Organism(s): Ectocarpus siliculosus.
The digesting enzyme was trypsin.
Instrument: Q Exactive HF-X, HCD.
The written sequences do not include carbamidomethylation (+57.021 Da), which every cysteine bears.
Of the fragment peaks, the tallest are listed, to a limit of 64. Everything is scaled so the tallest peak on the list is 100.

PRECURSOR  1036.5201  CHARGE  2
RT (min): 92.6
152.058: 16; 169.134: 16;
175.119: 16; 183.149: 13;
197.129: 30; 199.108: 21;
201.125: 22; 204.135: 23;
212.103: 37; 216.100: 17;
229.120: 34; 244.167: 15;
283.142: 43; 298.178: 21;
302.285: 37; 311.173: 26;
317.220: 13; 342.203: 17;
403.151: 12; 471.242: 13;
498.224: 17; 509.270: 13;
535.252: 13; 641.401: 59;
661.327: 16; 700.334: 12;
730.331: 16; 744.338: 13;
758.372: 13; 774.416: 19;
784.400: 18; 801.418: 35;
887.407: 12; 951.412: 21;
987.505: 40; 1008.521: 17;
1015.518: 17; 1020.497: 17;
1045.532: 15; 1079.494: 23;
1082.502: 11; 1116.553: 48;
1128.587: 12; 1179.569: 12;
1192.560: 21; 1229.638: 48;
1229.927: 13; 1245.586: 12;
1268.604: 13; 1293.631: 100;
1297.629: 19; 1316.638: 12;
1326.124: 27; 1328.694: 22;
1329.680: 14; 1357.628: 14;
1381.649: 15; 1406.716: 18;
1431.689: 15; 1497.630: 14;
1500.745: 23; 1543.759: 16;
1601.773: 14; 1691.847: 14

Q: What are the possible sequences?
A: IDIETGDVIEWCPNLLGK (99%)

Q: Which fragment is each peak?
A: {"y2 +GK": 204.135, "y3 +L": 317.220, "y6 +PNL": 641.401, "y7 +C": 801.418, "y8 +W": 987.505, "y9 +E": 1116.553, "y10 +I": 1229.638, "y11 +V": 1328.694, "y13 +GD": 1500.745, "y14 +T": 1601.773, "b2 +ID": 229.120, "b3 +I": 342.203, "b4 +E": 471.242, "b7 +TGD": 744.338, "y7-NH3": 784.400, "a2": 201.125}

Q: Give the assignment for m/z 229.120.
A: You are looking at b2 at m/z 229.120, which corresponds to the first 2 residues (ID), charge 1+.

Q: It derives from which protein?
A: Rieske domain-containing protein (Esi_0201_0029, D8LI27), residues 118 to 135.

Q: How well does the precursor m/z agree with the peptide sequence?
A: Computed m/z 1036.5221, giving -1.9 ppm error.

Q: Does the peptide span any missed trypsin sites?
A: Missed sites: 0.